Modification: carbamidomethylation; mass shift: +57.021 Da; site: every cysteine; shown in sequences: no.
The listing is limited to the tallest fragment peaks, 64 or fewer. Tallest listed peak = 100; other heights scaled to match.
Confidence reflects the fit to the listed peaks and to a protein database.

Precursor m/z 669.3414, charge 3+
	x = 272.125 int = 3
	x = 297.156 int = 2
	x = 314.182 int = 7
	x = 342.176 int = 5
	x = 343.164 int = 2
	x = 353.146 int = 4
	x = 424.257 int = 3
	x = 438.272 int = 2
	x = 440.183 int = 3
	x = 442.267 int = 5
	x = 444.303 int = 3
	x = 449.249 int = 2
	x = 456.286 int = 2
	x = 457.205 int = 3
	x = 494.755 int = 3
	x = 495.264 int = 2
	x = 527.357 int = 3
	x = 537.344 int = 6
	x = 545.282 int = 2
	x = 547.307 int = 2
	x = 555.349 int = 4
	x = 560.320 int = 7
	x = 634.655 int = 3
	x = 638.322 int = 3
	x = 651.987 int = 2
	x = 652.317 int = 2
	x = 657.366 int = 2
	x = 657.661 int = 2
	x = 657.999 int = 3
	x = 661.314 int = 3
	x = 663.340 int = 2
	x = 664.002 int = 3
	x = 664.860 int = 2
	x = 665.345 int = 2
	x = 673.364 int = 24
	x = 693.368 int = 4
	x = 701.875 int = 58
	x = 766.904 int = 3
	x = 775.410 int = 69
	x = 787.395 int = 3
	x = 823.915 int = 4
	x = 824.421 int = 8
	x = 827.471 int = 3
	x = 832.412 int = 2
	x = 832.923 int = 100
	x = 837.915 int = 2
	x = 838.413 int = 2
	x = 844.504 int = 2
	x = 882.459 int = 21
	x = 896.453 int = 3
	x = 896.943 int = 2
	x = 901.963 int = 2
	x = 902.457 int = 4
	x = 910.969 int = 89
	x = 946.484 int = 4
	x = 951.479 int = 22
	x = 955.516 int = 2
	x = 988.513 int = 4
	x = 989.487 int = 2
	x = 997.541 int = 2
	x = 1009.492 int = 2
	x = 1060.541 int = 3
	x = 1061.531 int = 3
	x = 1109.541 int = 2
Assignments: 272.13 int GVD, 314.18 a4, 342.18 b4, 343.16 int AGVD, 444.30 y3, 457.21 b5, 560.32 y9(2+), 657.37 y5-17, 663.34 precursor-18(3+), 673.36 y11(2+), 693.37 y12-17(2+), 701.88 y12(2+), 766.90 y13-17(2+), 775.41 y13(2+), 823.92 y14-18(2+), 827.47 y7-17, 832.92 y14(2+), 844.50 y7, 882.46 y15(2+), 901.96 y16-18(2+), 902.46 y16-17(2+), 910.97 y16(2+), 946.48 y17(2+)
Peptide: NAGVDFGPEFQGITELRR (high, 99%)
Modifications: none
Chemical formula: C88H136N26O28
Backbone bonds with an ion: 10 of 17
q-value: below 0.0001
From protein: Non-ribosomal peptide synthase/polyketide synthase (MXAN_4299, Q1D4E9)
Position in protein: 2201-2218

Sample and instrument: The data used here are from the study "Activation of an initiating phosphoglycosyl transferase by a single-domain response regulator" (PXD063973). Material from Myxococcus xanthus DK 1622 was analysed. Experimental condition: strain: DK1622 background; material: cells. Protein cleavage by trypsin. Which instrument and fragmentation? Orbitrap Exploris 480 and HCD.